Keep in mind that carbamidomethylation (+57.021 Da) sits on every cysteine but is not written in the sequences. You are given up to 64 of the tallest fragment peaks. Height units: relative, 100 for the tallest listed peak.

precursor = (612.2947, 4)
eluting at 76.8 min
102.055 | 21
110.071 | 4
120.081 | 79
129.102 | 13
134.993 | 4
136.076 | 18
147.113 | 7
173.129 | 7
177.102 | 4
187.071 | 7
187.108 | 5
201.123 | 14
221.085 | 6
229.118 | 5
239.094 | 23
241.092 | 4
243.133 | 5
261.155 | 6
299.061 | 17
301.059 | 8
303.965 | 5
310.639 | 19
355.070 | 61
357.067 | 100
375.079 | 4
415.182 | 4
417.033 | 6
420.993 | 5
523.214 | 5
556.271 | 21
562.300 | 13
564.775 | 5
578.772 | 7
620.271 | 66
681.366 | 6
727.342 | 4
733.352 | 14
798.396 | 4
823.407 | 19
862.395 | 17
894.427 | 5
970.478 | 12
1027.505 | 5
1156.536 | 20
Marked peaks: y1+ +K at 147.11, y2+ +N at 261.16, y4+ +M(ox)D at 523.21, y5+ +P at 620.27, y5++ at 310.64, y6+ +L at 733.35, y7+ +E at 862.40, b4+ at 562.30, b7+ +FGG at 823.41, b8+ +F at 970.48, b9+ +G at 1027.51, b10+ +E at 1156.54, b10++ at 578.77, y1-H2O+ at 129.10, y5-CH4SO+ at 556.27, y7-CH4SO+ at 798.40, b13-H2O++ at 727.34, int SI-CO at 173.13, int GE at 187.07, int SI at 201.12, int EV at 229.12, int IE at 243.13, int GEVE at 415.18, E immonium at 102.06, F immonium at 120.08, Y immonium at 136.08
Top hit: IREYFGGFGEVESIELPM(ox)DNK 0.99
Molecular formula: C109H164N26O36S
Calculated monoisotopic mass: 2445.1522 Da
Error: -1.0 ppm
Matched intensity: 60%
Protein match: Heterogeneous nuclear ribonucleoprotein D0 (Hnrnpd, Q60668)
Precursor neutral mass: 2445.150 Da
Stretches of unproven order: I1-Y4, F5-G7, V11-I14, M18-D19

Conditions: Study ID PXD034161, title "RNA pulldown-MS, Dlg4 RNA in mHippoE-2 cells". The specimen is from Mus musculus. Recorded for this sample: strain: mHippoE-2; material: hippocampal cell line lysate; extract: RNA pulldown, streptavidin-agarose, biotin elution. Cleavage enzyme: trypsin. Data were collected on Q Exactive HF.